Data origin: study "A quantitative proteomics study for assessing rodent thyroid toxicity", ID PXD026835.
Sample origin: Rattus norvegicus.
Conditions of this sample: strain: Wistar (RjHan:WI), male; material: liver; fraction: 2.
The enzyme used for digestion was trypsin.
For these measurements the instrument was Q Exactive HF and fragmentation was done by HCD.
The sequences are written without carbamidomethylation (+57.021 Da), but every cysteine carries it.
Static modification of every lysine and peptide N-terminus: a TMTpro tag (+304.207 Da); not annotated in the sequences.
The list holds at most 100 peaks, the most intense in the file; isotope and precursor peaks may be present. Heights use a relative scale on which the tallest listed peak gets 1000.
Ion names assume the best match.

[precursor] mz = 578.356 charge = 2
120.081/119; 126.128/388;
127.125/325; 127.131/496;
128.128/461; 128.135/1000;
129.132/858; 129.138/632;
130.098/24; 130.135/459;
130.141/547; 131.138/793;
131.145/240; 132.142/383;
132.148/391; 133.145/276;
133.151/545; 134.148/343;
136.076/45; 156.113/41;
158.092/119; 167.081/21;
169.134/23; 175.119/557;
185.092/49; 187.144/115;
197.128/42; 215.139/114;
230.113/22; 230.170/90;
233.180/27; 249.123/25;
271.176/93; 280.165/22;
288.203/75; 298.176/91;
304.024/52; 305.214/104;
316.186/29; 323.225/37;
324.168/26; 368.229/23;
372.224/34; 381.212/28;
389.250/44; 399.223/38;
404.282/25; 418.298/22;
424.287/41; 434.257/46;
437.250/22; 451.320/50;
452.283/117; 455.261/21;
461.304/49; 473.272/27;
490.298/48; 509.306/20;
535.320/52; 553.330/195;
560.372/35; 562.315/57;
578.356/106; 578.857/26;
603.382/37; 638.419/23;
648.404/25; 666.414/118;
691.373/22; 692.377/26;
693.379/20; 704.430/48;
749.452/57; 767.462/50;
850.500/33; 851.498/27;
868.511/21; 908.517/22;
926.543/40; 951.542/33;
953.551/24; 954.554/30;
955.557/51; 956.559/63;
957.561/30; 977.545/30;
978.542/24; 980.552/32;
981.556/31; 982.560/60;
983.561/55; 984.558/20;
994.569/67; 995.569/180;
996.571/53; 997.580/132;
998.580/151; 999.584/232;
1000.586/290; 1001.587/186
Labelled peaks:
175.12 → y1
288.20 → y2
389.25 → y3
490.30 → y4
603.38 → y5
704.43 → y6
452.28 → b1
553.33 → b2
666.41 → b3
767.46 → b4
868.51 → b5
158.09 → y1-NH3
271.18 → y2-NH3
372.22 → y3-NH3
473.27 → y4-NH3
535.32 → b2-H2O
648.40 → b3-H2O
749.45 → b4-H2O
850.50 → b5-H2O
424.29 → a1
638.42 → a3
578.36 → prec^2+
298.18 → internal-TLT-H2O
316.19 → internal-TLT
120.08 → Imm-F
305.21 → cleaved tag
126.13 → tag reporter
127.13 → tag reporter
127.13 → tag reporter
128.13 → tag reporter
128.14 → tag reporter
129.13 → tag reporter
129.14 → tag reporter
130.14 → tag reporter
130.14 → tag reporter
131.14 → tag reporter
131.15 → tag reporter
132.14 → tag reporter
132.15 → tag reporter
133.15 → tag reporter
133.15 → tag reporter
134.15 → tag reporter
578.86 → prec^2+ 13C
851.50 → b5-H2O 13C
Proposed peptide: FTLTTLR
Estimated confidence: high
Modified residues: only the fixed ones
Elemental formula: C47[13C]7H91N11[15N]2O14
Calculated mass: 1154.6984 Da
Cleavages seen: 6 of 6
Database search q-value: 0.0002
Neutral mass: 1154.697 Da